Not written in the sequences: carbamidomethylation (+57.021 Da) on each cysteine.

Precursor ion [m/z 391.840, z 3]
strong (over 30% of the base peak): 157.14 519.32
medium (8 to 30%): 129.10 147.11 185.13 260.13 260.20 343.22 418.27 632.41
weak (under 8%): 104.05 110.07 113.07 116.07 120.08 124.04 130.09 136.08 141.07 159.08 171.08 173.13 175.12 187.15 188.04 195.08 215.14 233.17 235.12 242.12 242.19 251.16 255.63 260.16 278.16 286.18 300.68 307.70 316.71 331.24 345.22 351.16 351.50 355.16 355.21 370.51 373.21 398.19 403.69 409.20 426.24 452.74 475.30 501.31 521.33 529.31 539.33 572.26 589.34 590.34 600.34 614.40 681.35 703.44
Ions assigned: 147.11 = y1 | 129.10 = y1-H2O | 130.09 = y1-NH3 | 136.08 = Imm-Y | 403.69 = y6^2 | 110.07 = Imm-H | 141.07 = b2-CH4SO | 104.05 = Imm-M | 370.51 = parent-CH4SO^3 | 278.16 = y2 | 355.16 = y5^2 | 572.26 = y4 | 409.20 = y3
Proposed sequence: GM[+15.9949]YPHYMMK (confidence 90%)
Calculated mass: 1172.4817 Da | Bond coverage: 6 of 8 | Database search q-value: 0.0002 | Protein: Glutamine--fructose-6-phosphate aminotransferase [isomerizing] (glmS, A0A2X0QFP9) | Protein positions: 248-256 | Species: Brochothrix thermosphacta | Precursor neutral mass: 1172.498 Da | Residues whose order the peaks leave open: G1-Y3

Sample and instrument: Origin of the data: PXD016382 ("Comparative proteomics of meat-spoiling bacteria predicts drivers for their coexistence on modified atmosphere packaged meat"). Sample details: material: bacterial cells; medium: meat simulation medium; time: exponential growth phase. For digestion, trypsin was used. Spectra were acquired by HCD fragmentation; the instrument was Q Exactive HF-X.